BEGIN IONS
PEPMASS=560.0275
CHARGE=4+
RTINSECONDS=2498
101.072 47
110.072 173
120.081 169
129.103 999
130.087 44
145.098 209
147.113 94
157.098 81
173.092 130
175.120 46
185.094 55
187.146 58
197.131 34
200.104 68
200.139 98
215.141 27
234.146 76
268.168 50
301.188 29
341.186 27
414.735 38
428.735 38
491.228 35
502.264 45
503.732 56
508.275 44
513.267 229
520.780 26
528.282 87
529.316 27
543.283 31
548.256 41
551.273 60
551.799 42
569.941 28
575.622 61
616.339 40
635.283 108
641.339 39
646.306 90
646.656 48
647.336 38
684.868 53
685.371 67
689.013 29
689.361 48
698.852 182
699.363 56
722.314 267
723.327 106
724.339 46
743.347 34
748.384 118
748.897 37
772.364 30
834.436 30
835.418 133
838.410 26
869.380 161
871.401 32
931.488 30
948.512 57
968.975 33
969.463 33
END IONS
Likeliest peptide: TAKPDIRPHNTHFSSGPC(cam)SK
Probability: 0.99
PTMs: carbamidomethylation on C18; Formula: C95H149N31O30S; Precursor error: +0.1 ppm; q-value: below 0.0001; Stretches of unproven order: T1-A2, P4-D5, I6-T11, P17-C18
Assignments:
- y1, 147.113
- y2, 234.146
- y4, 491.228
- y5, 548.256
- y6, 635.283
- y7, 722.314
- y8, 869.380
- y9²⁺, 503.732
- y15³⁺, 575.622
- y17²⁺, 968.975
- y17³⁺, 646.306
- y18³⁺, 689.013
- b2, 173.092
- b3, 301.188
- b5, 513.267
- b11²⁺, 616.339
- b12²⁺, 684.868
- y1-H2O, 129.103
- y1-NH3, 130.087
- a2, 145.098
- imm(H), 110.072
- imm(F), 120.081
- b12²⁺ isotope, 685.371

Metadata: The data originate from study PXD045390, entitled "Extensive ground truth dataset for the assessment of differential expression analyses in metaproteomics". The enzyme used for digestion was trypsin. Run on Orbitrap Exploris 480, fragmented with HCD.